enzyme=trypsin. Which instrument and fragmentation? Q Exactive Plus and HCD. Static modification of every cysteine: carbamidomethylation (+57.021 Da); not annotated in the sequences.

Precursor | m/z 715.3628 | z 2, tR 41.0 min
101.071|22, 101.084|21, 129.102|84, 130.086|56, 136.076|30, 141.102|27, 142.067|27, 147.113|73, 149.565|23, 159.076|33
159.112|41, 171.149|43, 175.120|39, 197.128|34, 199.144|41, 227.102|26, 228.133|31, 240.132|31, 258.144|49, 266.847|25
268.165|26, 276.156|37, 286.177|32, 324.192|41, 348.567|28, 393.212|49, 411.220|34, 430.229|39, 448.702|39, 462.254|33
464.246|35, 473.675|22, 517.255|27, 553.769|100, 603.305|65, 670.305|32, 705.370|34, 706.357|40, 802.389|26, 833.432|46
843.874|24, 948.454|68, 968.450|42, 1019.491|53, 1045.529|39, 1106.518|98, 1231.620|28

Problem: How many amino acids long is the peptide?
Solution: Peptide length = 13 residues.

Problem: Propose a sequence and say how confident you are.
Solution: [Gln->pyro-Glu]-QIVSADQKDSVEK, firm, 99%

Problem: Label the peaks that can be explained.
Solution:
| m/z | ion |
|---|---|
| 101.071 | imm(Q) |
| 129.102 | y1-H2O |
| 130.086 | y1-NH3 |
| 147.113 | y1 |
| 159.076 | internal-SA |
| 197.128 | a2 |
| 258.144 | y2-H2O |
| 276.156 | y2 |
| 324.192 | b3 |
| 393.212 | b4-H2O |
| 411.220 | b4 |
| 430.229 | internal-KDSV |
| 462.254 | y4 |
| 464.246 | b5-H2O |
| 553.769 | y10++ |
| 603.305 | y11++ |
| 705.370 | y6 |
| 706.357 | prec-H2O++ |
| 833.432 | y7 |
| 948.454 | y8 |
| 968.450 | b9 |
| 1019.491 | y9 |
| 1106.518 | y10 |

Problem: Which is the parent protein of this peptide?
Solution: leucine--tRNA ligase (Mp_3g22600, A0AAF6B3N6), residues 414 to 426; the same sequence is also encoded elsewhere (other genes: 1).

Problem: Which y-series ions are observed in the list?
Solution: y1, y2, y4, y6, y7, y8, y9, y10 and y11.

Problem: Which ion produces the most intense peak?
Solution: m/z: 553.769 | Ion: y10++ | Description: the last 10 residues (SADQKDSVEK), charge 2+

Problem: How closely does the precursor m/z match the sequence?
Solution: Theoretical m/z = 715.3621, thus error = +1.0 ppm.